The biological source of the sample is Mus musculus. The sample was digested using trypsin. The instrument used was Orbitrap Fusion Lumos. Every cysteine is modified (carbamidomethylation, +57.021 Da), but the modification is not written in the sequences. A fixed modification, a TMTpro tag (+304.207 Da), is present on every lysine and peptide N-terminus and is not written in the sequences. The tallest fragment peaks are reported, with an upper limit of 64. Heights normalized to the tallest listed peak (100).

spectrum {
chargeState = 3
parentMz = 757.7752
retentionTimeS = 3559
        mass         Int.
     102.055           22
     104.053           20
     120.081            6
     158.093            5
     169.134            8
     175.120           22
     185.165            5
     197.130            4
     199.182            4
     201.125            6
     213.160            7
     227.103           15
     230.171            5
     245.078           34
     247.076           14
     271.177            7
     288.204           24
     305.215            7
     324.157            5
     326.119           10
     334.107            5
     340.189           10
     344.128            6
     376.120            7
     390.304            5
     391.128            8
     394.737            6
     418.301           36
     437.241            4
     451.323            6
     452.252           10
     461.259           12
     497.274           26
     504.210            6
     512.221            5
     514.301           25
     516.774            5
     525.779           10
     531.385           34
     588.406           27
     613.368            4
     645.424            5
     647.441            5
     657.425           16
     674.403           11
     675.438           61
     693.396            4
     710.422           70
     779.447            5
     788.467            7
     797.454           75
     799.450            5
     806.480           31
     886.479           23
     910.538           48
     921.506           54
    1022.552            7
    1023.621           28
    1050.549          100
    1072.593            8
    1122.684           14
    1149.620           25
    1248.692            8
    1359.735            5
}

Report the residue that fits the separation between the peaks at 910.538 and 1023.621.
A residue mass of 113.084, that of leucine or isoleucine (L/I), matches the observed gap of 113.083.

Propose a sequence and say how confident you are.
1. LLGSMDEVVLLSPVPELR, firm, 99%

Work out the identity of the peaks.
- immonium E, 102.055
- immonium M, 104.053
- y1-NH3, 158.093
- int. PV-CO, 169.134
- y1, 175.120
- int. VL-CO, 185.165
- int. PV, 197.130
- int. LS, 201.125
- int. VL, 213.160
- int. PE, 227.103
- int. DE, 245.078
- int. MD, 247.076
- y2-NH3, 271.177
- y2, 288.204
- cleaved tag, 305.215
- int. SMD, 334.107
- int. PEL, 340.189
- int. MDE, 376.120
- a1, 390.304
- int. GSMD, 391.128
- b1, 418.301
- y4-NH3, 497.274
- y4, 514.301
- b2, 531.385
- b3, 588.406
- y5, 613.368
- a4, 647.441
- b4-H2O, 657.425
- b4, 675.438
- y6-NH3, 693.396
- y6, 710.422
- y7-H2O, 779.447
- b5-H2O, 788.467
- y7, 797.454
- b5, 806.480
- y8, 910.538
- b6, 921.506
- a7, 1022.552
- y9, 1023.621
- b7, 1050.549
- y10, 1122.684
- b8, 1149.620
- b9, 1248.692

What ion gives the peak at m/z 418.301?
m/z 418.301 corresponds to b1, i.e. the first residue (L), charge 1+.

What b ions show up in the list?
b1, b2, b3, b4, b5, b6, b7, b8 and b9.

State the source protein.
Anaphase-promoting complex subunit 1 (Anapc1, P53995), residues 544 to 561.

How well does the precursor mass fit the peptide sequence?
Expected m/z 757.7700; deviation +6.9 ppm.